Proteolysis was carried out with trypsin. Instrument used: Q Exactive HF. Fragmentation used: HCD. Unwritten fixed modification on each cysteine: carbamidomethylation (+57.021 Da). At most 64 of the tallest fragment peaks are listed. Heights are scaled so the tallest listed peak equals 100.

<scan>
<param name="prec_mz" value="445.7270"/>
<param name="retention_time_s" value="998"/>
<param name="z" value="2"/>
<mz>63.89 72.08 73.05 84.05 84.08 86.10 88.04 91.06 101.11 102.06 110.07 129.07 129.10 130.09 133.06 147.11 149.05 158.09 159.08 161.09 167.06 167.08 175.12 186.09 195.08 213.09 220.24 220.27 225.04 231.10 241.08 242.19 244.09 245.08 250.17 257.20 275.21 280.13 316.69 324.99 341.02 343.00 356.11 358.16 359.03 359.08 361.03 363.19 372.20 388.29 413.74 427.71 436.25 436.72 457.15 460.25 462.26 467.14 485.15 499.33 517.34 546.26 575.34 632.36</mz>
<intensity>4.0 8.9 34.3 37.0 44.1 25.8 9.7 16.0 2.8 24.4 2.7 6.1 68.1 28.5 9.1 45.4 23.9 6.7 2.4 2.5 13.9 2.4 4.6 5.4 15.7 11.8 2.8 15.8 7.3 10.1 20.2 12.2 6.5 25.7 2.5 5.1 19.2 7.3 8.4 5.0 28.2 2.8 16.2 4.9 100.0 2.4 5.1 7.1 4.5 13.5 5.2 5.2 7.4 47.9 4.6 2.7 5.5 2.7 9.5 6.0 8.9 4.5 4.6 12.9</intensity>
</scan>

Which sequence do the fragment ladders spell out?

Precursor m/z = 445.7270, charge = 2+, neutral mass = 889.439 Da.

y-ion ladder, read starting at the C-terminus, from H2O plus a proton (19.018):
y1 147.11: +128.09 = K
y2 275.21: +128.10 = K
y3 388.29: +113.08 = L/I
y4 517.34: +129.05 = E
y5 632.36: +115.02 = D
From the end of the y ladder to the whole peptide (MH+): 258.09 = a gap consistent with E + E

The steps fix <258.09>DELKK, where a mass stands for residues that they leave open. I and L are not distinguished.

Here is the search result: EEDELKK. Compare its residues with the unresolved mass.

258.09 Da is EE, whose residues add up to 258.085.
Whole peptide: calculated 889.439 Da, measured 889.439.

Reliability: 0.98
Fragment assignments: 84.05 imm E-H2O, 84.08 imm K-NH3, 86.10 imm L/I, 88.04 imm D, 101.11 imm K, 102.06 a1, 129.10 y1-H2O, 130.09 y1-NH3, 147.11 y1, 231.10 a2, 241.08 b2-H2O, 250.17 y4-H2O^2+, 257.20 y2-H2O, 275.21 y2, 316.69 y5^2+, 356.11 b3-H2O, 358.16 int DEL, 388.29 y3, 436.72 parent-H2O^2+, 485.15 b4-H2O, 499.33 y4-H2O, 517.34 y4, 632.36 y5